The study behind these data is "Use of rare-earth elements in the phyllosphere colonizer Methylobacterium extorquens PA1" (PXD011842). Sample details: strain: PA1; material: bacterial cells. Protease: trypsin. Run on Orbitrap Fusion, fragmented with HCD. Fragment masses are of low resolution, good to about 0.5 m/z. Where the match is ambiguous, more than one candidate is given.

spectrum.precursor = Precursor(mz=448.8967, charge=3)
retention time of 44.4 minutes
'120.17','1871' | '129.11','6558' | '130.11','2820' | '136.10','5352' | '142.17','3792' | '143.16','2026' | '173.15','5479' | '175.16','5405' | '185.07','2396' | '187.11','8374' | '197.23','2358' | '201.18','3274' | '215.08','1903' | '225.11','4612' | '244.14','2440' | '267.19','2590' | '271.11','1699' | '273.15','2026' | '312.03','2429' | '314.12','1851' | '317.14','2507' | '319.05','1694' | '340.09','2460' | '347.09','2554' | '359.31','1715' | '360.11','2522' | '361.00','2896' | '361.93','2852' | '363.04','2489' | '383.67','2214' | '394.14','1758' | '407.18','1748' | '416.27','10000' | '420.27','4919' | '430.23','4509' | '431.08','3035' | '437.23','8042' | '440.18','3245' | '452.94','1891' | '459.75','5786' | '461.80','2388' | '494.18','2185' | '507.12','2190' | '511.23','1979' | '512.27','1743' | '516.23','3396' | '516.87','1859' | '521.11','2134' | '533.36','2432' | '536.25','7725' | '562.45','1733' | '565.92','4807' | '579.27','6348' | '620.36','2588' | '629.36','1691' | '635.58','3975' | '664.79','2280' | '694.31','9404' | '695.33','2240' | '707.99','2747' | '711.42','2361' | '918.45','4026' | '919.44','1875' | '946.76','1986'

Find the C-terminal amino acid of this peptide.
Arginine, i.e. R.

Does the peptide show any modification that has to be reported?
The answer is no.

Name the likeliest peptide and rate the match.
LTVLSHDMMAAR, probability 0.99

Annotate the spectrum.
y1 = 175.16, a2 = 187.11, b2-18 = 197.23, b2 = 215.08, b3 = 314.12, y3 = 317.14, b7^2 = 383.67, y7^2 = 416.27, y4-18 = 430.23, y8^2 = 459.75, y9^2 = 516.23, y10^2 = 565.92, y5 = 579.27, y6 = 694.31, y6 M+1 = 695.33, y8 = 918.45, y8 M+1 = 919.44

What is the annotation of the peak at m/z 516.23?
Peak m/z 516.23 -> y9^2: the last 9 residues (LSHDMMAAR), charge 2+.

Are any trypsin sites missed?
It has none.

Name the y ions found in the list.
y1, y3, y5, y6, y7, y8, y9 and y10.

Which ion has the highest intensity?
For m/z 416.27, the assignment is y7^2: the last 7 residues (HDMMAAR), charge 2+.